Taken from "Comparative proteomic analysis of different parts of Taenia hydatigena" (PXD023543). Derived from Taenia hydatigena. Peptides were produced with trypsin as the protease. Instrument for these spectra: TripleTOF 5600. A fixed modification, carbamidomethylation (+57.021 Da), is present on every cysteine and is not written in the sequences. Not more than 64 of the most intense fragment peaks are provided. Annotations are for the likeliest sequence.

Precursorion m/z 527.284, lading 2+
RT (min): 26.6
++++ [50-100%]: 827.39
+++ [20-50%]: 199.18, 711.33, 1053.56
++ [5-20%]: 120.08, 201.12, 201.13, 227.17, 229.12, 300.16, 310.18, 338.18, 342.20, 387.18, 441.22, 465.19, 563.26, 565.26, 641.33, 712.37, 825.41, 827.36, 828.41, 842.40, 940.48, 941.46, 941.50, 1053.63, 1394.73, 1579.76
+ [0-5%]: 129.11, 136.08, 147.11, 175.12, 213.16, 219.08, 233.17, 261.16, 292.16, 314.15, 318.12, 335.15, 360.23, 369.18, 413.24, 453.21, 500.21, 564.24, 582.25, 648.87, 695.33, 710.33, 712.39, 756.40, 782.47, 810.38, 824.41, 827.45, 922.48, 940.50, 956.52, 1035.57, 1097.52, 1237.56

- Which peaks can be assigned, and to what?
  147.11,y1+ +K
310.18,y2+ +Y
441.22,y3+ +M
641.33,y5+ +LS
712.37,y6+ +A
827.39,y7+ +D
940.48,y8+ +L
227.17,b2+ +LL
342.20,b3+ +D
413.24,b4+ +A
292.16,y2-H2O+
810.38,y7-NH3+
922.48,y8-H2O+
199.18,a2+
1053.56,prec+
201.12,internal-LS
229.12,internal-LD
387.18,internal-DALS
136.08,immonium Y

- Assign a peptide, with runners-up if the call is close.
  LLDALSMYK
Confidence: 99%
Competing matches: none in contention

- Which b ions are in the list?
  b2, b3 and b4.